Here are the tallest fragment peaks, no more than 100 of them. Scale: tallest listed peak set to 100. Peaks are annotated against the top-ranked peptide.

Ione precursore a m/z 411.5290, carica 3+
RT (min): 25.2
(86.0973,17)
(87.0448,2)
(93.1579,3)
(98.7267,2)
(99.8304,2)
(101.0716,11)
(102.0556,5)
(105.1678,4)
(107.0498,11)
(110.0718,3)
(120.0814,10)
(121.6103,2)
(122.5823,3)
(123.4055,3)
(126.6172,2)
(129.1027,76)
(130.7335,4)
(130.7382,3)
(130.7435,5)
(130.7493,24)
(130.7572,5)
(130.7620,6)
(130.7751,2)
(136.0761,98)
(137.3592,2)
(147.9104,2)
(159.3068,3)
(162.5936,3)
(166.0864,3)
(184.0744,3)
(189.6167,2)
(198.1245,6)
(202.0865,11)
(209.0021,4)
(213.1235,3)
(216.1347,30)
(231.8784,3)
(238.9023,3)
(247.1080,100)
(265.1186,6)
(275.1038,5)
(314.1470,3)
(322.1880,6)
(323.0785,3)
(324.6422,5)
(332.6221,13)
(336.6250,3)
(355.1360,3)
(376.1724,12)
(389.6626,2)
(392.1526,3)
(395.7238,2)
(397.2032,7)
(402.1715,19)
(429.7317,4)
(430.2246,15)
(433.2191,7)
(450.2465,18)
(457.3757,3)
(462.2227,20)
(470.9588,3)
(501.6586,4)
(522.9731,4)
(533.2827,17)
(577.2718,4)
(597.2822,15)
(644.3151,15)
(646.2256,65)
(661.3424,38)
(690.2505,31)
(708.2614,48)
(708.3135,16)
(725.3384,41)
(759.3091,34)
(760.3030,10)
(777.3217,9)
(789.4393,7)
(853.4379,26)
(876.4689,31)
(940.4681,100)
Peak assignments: 166.0864 [y1]; 322.1880 [y2]; 450.2465 [y3]; 597.2822 [y4]; 725.3384 [y5]; 853.4379 [y6]; 940.4681 [y7]; 433.2191 [y3-17]; 533.2827 [y4-64]; 661.3424 [y5-64]; 708.3135 [y5-17]; 789.4393 [y6-64]; 876.4689 [y7-64]; 462.2227 [y7-17^2+]; 275.1038 [b2-18]; 102.0556 [a1]; 265.1186 [a2]; 101.0716 [immonium Q]; 120.0814 [immonium F]; 136.0761 [immonium Y]
Best match: EYSKQM(+15.99)QRF (confidence 99%)
Monoisotopic mass: 1231.5656 Da; Bond coverage: 7 of 8; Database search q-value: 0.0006; Measured neutral mass: 1231.565 Da; Order not fixed by the main ion series: E1-Y2

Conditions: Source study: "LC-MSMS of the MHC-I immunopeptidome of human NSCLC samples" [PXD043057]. The sample is from Homo sapiens. There was no protease digestion in this experiment. The data come from orbitrap.